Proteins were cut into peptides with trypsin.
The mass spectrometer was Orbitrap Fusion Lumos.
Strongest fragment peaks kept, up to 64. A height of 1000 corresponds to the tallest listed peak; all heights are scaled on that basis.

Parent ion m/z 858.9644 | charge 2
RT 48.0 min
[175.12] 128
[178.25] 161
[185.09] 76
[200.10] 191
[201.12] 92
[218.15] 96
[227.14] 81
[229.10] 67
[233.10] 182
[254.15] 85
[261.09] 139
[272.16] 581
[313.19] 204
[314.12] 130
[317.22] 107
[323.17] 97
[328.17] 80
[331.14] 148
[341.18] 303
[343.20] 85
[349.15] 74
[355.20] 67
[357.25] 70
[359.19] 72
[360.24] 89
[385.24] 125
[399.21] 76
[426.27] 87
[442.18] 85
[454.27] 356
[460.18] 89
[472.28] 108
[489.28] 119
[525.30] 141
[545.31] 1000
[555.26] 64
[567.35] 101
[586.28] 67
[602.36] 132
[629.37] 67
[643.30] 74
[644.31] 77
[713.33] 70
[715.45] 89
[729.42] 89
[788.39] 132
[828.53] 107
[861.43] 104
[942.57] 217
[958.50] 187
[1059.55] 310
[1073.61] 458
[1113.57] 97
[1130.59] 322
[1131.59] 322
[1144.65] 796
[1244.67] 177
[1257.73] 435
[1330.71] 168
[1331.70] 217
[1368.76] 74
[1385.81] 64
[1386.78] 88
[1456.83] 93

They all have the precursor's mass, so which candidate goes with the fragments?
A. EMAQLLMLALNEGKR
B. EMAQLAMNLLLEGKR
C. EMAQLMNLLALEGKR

B, which is EMAQLAMNLLLEGKR.

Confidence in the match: 90%
Annotation: [(175.12, "y1"), (360.24, "y3"), (489.28, "y4"), (602.36, "y5"), (715.45, "y6"), (828.53, "y7"), (942.57, "y8"), (1073.61, "y9"), (1144.65, "y10"), (1257.73, "y11"), (629.37, "y11 2+"), (1456.83, "y13"), (261.09, "b2"), (460.18, "b4"), (1368.76, "y12-NH3"), (314.12, "b3-H2O"), (442.18, "b4-H2O"), (555.26, "b5-H2O"), (233.10, "a2"), (313.19, "internal AQL"), (331.14, "internal MAQ")]
Probably mixed in: TGIISIATVAQDPMVAK/2 at m/z 857.97, with y2 218.15, b3 272.16, y3 317.22, b4 385.24, b5 472.28, y5 545.31, y7 788.39, y9 958.50, y10 1059.55, y11 1130.59, y13 1330.71